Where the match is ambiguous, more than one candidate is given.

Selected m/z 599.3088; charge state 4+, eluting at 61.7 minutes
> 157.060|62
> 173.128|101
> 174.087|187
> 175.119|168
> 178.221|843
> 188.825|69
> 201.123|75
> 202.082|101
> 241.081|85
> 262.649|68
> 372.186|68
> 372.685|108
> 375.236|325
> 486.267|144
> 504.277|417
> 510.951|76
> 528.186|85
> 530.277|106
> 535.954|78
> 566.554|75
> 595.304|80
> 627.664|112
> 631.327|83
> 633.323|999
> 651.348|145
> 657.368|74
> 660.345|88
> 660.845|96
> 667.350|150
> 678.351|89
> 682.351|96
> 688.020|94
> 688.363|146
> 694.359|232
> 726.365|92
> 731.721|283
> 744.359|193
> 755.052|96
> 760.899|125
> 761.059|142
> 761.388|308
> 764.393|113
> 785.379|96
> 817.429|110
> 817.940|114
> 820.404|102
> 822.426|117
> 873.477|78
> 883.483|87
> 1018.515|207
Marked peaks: [(175.119, "y1"), (375.236, "y3"), (504.277, "y4"), (633.323, "y5"), (761.388, "y6"), (1018.515, "y9"), (822.426, "y13^2"), (731.721, "y18^3"), (202.082, "b2"), (817.429, "b14^2"), (486.267, "y4-H2O"), (744.359, "y6-NH3"), (372.186, "y6-H2O^2"), (372.685, "y6-NH3^2"), (174.087, "a2"), (173.128, "int SL-CO"), (201.123, "int SL")]
Proposed peptides:
1. NSLEAHVFHVK[+114.0429]GSLQEESLR, 90%
Modified residues: a diglycine remnant of ubiquitin on K11 | Mass error: -1.1 ppm | Share of listed intensity explained: 49% | Backbone bonds with an ion: 8 of 19 | Source protein: Heat shock 70 kDa protein 6 (HSPA6, P17066) | Protein positions: 542-561 | Order taken from the database: N1-S2, L3-V7, F8-K11, G12-L14, S18-L19

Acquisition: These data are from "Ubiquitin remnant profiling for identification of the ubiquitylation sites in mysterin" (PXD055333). In terms of species, the sample is from Homo sapiens. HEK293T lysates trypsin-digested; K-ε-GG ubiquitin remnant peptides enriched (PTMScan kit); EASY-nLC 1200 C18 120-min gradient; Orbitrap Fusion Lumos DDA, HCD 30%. Sample conditions: strain: HEK293T; material: cells; genotype: mysterin wild type overexpression; extract: K-ε-GG ubiquitin remnant peptide enrichment. The proteins had been digested by trypsin. Instrument = Orbitrap Fusion Lumos; fragmentation = HCD.